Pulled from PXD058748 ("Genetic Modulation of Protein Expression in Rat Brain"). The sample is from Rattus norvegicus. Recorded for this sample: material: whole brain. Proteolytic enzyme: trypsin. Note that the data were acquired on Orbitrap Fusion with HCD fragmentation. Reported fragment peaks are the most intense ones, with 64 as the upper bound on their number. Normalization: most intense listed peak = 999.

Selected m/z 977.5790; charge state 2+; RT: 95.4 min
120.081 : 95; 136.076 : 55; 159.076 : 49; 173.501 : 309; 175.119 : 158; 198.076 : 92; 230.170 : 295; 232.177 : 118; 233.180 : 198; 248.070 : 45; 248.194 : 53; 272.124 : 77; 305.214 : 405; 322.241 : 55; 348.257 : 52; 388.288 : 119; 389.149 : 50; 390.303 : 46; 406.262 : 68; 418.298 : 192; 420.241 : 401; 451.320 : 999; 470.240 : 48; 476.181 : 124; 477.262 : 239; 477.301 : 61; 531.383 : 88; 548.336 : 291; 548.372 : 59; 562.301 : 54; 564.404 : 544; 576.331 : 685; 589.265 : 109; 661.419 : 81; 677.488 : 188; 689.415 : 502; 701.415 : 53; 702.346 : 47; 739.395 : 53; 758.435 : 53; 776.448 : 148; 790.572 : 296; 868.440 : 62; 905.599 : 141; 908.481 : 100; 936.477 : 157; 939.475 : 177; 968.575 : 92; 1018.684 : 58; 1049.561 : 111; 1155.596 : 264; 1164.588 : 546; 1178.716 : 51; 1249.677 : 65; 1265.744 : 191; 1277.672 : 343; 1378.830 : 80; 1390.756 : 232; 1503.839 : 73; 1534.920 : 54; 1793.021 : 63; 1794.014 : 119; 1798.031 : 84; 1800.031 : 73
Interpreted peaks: 451.320 (y1), 564.404 (y2), 677.488 (y3), 790.572 (y4), 905.599 (y5), 1018.684 (y6), 1178.716 (y7), 1265.744 (y8), 1378.830 (y9), 1534.920 (y11), 420.241 (b1), 477.262 (b2), 576.331 (b3), 689.415 (b4), 776.448 (b5), 936.477 (b6), 1049.561 (b7), 1164.588 (b8), 1277.672 (b9), 1390.756 (b10), 1503.839 (b11), 758.435 (b5-H2O), 548.336 (a3), 661.419 (a4), 908.481 (a6), 1249.677 (a9), 968.575 (precursor-H2O^2+), 248.070 (int. SC(+57.02)), 389.149 (int. C(+57.02)LD), 476.181 (int. SC(+57.02)LD), 305.214 (intact tag)
Best hit: (+304.21)-DGVISC(+57.02)LDLILK(+304.21)
Conf.: firm
Lower-ranked matches: -
Mods: a TMTpro tag on the N-terminus, carbamidomethylation on C6 and a TMTpro tag on K12
Calculated mass: 1953.1466 Da
Precursor error: -1.6 ppm
Intensity explained: 68%
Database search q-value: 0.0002
Species: Rattus norvegicus
Neutral mass: 1953.143 Da